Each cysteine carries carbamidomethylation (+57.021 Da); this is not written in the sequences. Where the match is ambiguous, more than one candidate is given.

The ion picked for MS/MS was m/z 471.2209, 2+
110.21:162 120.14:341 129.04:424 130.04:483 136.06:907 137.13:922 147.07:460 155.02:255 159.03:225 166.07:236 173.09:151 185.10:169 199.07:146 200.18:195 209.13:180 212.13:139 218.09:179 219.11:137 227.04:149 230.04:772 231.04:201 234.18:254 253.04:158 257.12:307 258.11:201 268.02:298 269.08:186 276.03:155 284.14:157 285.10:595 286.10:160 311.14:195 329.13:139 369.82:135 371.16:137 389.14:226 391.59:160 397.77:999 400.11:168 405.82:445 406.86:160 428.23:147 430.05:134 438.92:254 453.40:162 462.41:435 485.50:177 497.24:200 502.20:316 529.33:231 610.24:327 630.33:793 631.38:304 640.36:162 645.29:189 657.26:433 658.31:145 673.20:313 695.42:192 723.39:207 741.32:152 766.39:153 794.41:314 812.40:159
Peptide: FHDSWNK(+8)
Est. probability: 95%
Formula: C37[13C]6H56N10[15N]2O12; Theoretical neutral mass: 940.4283 Da; Precursor error: -1.1 ppm; Matched intensity: 29%; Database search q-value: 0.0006
Identified fragments: 137.13 y1-18, 155.02 y1, 159.03 immonium W, 257.12 a2, 285.10 b2, 329.13 y5^2+, 397.77 y6^2+, 400.11 b3, 462.41 precursor-18^2+, 657.26 y5, 658.31 y5 13C, 673.20 b5, 794.41 y6

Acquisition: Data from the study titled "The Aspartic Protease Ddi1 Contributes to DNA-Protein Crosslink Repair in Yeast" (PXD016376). Sample from Saccharomyces cerevisiae. Digestion was done with trypsin. Mass spectrometer: Orbitrap Fusion. Fragmentation method: HCD. Fragment tolerance: 0.5 m/z.